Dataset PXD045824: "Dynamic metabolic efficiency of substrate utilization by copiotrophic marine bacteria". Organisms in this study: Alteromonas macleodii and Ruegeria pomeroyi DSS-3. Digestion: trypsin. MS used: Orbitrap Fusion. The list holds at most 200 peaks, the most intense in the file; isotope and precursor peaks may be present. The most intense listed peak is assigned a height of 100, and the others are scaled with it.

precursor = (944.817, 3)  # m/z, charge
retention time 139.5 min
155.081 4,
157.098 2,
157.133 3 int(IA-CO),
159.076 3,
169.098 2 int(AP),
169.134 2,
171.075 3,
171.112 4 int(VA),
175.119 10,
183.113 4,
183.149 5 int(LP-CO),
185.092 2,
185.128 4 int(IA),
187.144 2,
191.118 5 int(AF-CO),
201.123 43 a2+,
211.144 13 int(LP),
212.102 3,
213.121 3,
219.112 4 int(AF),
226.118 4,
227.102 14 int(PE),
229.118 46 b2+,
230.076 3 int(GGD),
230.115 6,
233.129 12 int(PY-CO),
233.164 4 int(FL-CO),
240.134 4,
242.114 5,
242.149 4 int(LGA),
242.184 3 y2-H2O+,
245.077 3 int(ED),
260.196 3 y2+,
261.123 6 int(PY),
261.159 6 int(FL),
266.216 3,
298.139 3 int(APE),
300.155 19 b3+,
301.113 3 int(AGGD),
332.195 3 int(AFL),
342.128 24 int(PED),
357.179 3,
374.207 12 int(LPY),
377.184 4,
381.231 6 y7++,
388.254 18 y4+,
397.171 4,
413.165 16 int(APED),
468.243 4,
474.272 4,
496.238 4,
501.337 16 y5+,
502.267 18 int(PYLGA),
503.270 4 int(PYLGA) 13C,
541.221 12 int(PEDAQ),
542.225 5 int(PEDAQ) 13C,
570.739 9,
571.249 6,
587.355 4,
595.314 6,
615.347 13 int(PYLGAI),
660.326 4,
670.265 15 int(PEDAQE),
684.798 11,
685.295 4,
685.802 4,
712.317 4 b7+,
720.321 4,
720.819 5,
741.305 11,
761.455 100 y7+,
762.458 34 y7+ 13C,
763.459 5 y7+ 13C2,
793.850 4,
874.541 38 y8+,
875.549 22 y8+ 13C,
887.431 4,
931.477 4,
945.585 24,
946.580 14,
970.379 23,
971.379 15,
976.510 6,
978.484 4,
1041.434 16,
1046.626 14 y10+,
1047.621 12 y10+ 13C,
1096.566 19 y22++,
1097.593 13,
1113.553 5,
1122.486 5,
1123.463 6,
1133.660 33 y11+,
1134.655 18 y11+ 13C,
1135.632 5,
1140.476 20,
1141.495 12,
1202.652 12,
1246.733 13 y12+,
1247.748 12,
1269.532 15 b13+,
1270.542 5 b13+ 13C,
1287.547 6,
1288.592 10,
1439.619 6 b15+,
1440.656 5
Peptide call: DIAPEDAQEAGGDVAFLSTALPYLGAIK 99%
Molecular formula: C127H198N30O43
Calculated monoisotopic mass: 2831.4229 Da
Explained intensity: 65%
Taxon: Ruegeria pomeroyi